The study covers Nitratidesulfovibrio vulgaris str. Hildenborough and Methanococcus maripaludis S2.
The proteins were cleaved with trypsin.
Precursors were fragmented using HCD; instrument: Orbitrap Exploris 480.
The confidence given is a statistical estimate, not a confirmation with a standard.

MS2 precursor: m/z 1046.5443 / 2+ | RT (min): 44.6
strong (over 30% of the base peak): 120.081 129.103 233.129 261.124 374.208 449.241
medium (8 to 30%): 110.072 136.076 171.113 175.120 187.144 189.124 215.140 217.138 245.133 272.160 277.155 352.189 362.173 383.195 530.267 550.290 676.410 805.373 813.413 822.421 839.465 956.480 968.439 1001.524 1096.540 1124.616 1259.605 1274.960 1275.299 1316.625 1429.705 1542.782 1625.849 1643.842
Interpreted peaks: 189.12: y2, 352.19: y3, 449.24: y4, 550.29: y5, 171.11: b2, 805.37: b7, 968.44: b8, 1096.54: b9, 1259.61: b10, 1316.63: b11, 1429.71: b12, 1542.78: b13, 1643.84: b14, 822.42: b14 2+, 530.27: b5-H2O, 1625.85: b14-H2O, 813.41: b14-H2O 2+, 187.14: int. LT-CO, 215.14: int. LT, 233.13: int. PY-CO, 261.12: int. PY, 277.16: int. YL, 362.17: int. TPY, 374.21: int. PYL, 120.08: immonium F, 136.08: immonium Y
Possible sequences:
1) LGFTEEQYKYGLLTPYLG | 0.99
Precursor error: +8.4 ppm | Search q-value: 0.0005 | Protein: Hydroxymethylglutaryl-CoA synthase (MMP1211, Q6LXY3) | Residues: 252-269 | Protein's organism: Methanococcus maripaludis | Measured neutral mass: 2091.074 Da | Stretches of unproven order: L1-G2, F3-Q7, L17-G18